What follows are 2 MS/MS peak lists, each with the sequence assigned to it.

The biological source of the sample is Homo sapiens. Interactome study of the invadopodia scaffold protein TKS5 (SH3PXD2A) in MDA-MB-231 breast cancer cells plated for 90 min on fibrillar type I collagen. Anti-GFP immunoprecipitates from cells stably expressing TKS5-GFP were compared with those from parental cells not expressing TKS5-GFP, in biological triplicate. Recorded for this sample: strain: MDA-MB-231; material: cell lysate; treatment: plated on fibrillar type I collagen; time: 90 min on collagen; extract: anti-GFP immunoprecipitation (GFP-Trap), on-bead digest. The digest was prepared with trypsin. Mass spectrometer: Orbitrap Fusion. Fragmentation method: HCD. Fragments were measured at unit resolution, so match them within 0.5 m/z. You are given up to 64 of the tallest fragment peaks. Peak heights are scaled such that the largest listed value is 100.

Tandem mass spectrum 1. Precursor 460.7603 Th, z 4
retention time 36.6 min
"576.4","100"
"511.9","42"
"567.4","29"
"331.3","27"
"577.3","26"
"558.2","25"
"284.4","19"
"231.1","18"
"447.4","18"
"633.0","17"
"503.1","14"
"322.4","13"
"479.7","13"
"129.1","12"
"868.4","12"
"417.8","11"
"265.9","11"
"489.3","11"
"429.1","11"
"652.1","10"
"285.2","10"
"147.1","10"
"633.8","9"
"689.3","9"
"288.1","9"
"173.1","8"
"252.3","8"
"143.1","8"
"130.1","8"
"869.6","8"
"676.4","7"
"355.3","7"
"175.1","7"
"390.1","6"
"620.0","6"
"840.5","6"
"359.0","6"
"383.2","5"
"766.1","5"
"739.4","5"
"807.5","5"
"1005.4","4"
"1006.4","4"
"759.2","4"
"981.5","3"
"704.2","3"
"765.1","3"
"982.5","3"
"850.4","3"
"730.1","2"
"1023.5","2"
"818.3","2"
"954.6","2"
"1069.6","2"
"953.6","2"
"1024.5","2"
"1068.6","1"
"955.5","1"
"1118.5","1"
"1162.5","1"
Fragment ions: 129.1 = b2 | 147.1 = y1 | 284.4 = y2 | 447.4 = y8^2 | 489.3 = b5 | 511.9 = y9^2 | 558.2 = b6-H2O | 567.4 = y10-H2O^2 | 576.4 = y10^2 | 633.0 = y11^2 | 676.4 = y12^2 | 689.3 = b7 | 818.3 = b8
Leading candidate: AGRGFSLEELRVAGIHK [0.99]
Share of listed intensity explained: 47% | Backbone bonds with an ion: 8 of 16 | Source protein: Large ribosomal subunit protein eL13 (RPL13, P26373) | Residues: 72-88 | Precursor neutral mass: 1839.012 Da

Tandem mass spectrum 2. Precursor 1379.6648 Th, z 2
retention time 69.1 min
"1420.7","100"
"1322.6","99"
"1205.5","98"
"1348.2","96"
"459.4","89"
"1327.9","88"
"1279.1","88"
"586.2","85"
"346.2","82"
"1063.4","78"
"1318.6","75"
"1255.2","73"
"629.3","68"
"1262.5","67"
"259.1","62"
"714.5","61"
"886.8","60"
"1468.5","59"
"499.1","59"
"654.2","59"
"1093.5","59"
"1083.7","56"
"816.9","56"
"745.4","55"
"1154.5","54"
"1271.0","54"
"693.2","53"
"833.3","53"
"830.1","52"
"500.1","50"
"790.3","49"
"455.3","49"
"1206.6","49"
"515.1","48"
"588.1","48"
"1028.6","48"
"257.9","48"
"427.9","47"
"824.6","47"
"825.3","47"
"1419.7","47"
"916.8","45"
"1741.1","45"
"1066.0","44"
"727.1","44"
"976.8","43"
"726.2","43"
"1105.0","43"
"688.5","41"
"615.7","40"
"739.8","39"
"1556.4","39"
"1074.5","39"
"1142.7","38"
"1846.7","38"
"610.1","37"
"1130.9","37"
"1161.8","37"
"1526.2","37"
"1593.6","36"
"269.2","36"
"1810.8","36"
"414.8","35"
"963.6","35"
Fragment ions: 346.2 = y3 | 459.4 = y4 | 629.3 = b5 | 688.5 = y6 | 1205.5 = y10 | 1206.6 = y10+i | 1318.6 = y11 | 1419.7 = y12
Leading candidate: LEQEENPGNDNVTIM[+15.9949]ELQTQLAQK [0.90]
Share of listed intensity explained: 16% | Backbone bonds with an ion: 7 of 23 | Source protein: Golgin subfamily A member 4 (GOLGA4, Q13439) | Residues: 2092-2115 | Precursor neutral mass: 2757.315 Da